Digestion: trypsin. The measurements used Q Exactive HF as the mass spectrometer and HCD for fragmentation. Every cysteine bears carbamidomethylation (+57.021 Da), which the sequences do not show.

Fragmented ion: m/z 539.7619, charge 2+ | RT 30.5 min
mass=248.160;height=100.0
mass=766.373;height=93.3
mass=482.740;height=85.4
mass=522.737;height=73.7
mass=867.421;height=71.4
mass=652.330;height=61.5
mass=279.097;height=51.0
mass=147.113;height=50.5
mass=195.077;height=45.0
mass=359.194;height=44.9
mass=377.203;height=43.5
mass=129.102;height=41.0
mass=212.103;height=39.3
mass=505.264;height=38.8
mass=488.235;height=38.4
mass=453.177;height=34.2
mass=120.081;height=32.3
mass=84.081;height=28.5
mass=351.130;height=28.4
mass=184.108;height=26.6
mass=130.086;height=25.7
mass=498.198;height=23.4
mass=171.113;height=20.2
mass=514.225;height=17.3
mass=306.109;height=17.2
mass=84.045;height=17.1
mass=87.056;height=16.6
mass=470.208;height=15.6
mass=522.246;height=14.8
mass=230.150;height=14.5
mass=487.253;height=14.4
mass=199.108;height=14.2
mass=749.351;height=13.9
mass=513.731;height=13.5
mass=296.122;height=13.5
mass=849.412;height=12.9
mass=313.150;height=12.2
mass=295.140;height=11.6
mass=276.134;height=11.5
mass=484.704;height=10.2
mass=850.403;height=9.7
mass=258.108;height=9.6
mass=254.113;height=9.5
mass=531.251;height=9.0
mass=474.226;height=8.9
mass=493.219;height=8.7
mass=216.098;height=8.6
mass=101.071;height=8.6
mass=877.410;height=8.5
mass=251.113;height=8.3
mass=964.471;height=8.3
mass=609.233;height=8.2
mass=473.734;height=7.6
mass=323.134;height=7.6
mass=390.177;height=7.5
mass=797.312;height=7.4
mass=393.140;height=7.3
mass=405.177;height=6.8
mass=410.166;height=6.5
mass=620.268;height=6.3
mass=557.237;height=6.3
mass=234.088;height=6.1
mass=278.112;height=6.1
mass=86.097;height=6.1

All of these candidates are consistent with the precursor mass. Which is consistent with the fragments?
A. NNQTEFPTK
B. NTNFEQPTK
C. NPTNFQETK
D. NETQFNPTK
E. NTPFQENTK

Option C.

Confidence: confident
Peak assignments:
* 84.045 = immonium E-H2O
* 84.081 = immonium K-NH3
* 87.056 = a1
* 101.071 = immonium Q
* 120.081 = immonium F
* 129.102 = y1-H2O
* 130.086 = y1-NH3
* 147.113 = y1
* 171.113 = internal-PT-CO
* 184.108 = a2
* 195.077 = b2-NH3
* 199.108 = internal-PT
* 212.103 = b2
* 216.098 = internal-TN
* 230.150 = y2-H2O
* 248.160 = y2
* 258.108 = internal-QE
* 276.134 = internal-FQ
* 295.140 = b3-H2O
* 296.122 = b3-NH3
* 313.150 = b3
* 359.194 = y3-H2O
* 377.203 = y3
* 390.177 = internal-NFQ
* 405.177 = internal-FQE
* 410.166 = b4-NH3
* 473.734 = y8-H2O++
* 474.226 = y8-NH3++
* 482.740 = y8++
* 487.253 = y4-H2O
* 488.235 = y4-NH3
* 505.264 = y4
* 531.251 = precursor-NH3++
* 557.237 = b5-NH3
* 652.330 = y5
* 749.351 = y6-NH3
* 766.373 = y6
* 849.412 = y7-H2O
* 867.421 = y7
* 964.471 = y8